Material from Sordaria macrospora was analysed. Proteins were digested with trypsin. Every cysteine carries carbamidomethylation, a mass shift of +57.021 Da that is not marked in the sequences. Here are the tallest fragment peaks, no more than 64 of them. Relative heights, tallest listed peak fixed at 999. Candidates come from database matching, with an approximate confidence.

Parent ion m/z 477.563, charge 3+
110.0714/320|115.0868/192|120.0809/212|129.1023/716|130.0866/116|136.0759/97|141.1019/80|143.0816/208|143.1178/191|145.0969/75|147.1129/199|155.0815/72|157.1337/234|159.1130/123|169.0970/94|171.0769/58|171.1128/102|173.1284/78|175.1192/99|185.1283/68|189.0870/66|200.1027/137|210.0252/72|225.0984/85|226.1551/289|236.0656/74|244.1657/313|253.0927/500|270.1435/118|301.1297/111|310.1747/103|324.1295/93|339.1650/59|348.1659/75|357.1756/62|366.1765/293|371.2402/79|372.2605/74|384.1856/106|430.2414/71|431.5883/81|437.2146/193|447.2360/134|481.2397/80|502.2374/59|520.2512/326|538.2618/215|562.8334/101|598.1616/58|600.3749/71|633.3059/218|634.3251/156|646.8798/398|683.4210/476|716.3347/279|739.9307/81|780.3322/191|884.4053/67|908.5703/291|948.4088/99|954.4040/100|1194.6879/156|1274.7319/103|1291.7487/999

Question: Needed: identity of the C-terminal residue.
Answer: Lysine, i.e. K.

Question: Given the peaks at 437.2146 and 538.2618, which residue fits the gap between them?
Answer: The observed gap, 101.0472, agrees with the residue mass of threonine (T), 101.0477.

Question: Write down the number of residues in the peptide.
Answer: Residue count: 12.

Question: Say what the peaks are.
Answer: y1 +K 147.1129, y2 +Y 310.1747, y3 +H 447.2360, y5 +AD 633.3059, y6 +M[Oxidation] 780.3322, b2 +DH 253.0927, b3 +L 366.1765, b4 +A 437.2146, b5 +T 538.2618, y1-H2O 129.1023, y1-NH3 130.0866, y6-CH4SO 716.3347, b3-H2O 348.1659, b5-H2O 520.2512, a2 225.0984, int ADH 324.1295, Imm-H 110.0714, Imm-Y 136.0759

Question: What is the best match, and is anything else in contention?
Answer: DHLATIM[Oxidation]ADHYK
Conf.: high
Further peaks fit a co-eluting peptide: AASTVSVPATNPKPSKPVR/4 at m/z 477.52, with b2 143.0816, y1 175.1192, y3 371.2402, y6 683.4210, y8 908.5703, y11 1194.6879, y12 1291.7487